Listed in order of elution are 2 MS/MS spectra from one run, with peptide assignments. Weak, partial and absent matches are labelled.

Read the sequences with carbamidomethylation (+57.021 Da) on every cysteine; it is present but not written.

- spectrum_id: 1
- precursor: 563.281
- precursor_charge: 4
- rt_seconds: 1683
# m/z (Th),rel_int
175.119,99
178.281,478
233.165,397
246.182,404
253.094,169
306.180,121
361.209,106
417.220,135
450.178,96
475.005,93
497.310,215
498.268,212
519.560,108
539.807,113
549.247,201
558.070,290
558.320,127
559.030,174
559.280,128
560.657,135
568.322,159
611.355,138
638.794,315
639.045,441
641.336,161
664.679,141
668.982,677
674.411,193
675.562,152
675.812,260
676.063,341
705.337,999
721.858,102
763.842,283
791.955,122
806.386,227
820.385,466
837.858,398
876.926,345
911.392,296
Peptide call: no peptide assigned
Measured neutral mass: 2249.095 Da

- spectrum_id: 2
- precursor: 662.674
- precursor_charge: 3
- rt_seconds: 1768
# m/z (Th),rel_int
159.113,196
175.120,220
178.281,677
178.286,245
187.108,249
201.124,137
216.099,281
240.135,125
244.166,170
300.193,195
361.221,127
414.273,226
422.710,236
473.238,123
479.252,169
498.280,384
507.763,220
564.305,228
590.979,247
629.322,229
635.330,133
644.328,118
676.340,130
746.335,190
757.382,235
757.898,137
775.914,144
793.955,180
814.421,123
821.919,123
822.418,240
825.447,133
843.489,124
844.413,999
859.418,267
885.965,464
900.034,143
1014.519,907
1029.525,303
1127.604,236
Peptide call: SQKETGDILGISQMHVSR, low; SQKETGDLLGISQMHVSR, very low
The I/L forms fit the peaks equally well.
Measured neutral mass: 1985.000 Da
Ions assigned (best match):
m/z 175.120: y1
m/z 361.221: y3
m/z 498.280: y4
m/z 629.322: y5
m/z 757.382: y6
m/z 844.413: y7
m/z 422.710: y7 2+
m/z 479.252: y8 2+
m/z 1014.519: y9
m/z 507.763: y9 2+
m/z 1127.604: y10
m/z 564.305: y10 2+
m/z 821.919: y15 2+
m/z 885.965: y16 2+
m/z 590.979: y16 3+
m/z 216.099: b2
m/z 473.238: b4
m/z 746.335: b7
m/z 859.418: b8
m/z 1029.525: b10
m/z 159.113: internal VS-CO
m/z 187.108: internal VS
m/z 201.124: internal IS
m/z 822.418: y15 2+ iso1

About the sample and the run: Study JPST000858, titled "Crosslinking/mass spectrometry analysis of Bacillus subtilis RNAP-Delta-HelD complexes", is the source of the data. Sulfo-SDA photo-crosslinking, SDS-PAGE band excision, in-gel digestion, StageTip desalting; 10% injected directly, 90% SEC-fractionated (Superdex Peptide); C18 nanoLC, Orbitrap Fusion Lumos DDA, HCD, charge 3-7+. Conditions of this sample: organism: Bacillus subtilis; material: purified RNA polymerase complex; genotype: RNAP from helD and rpoE (delta) deletion strain; treatment: delta and HelD added; extract: SEC-enriched crosslinked peptides; fraction: SEC fraction 8. The protease here was trypsin. Instrument | Orbitrap Fusion Lumos.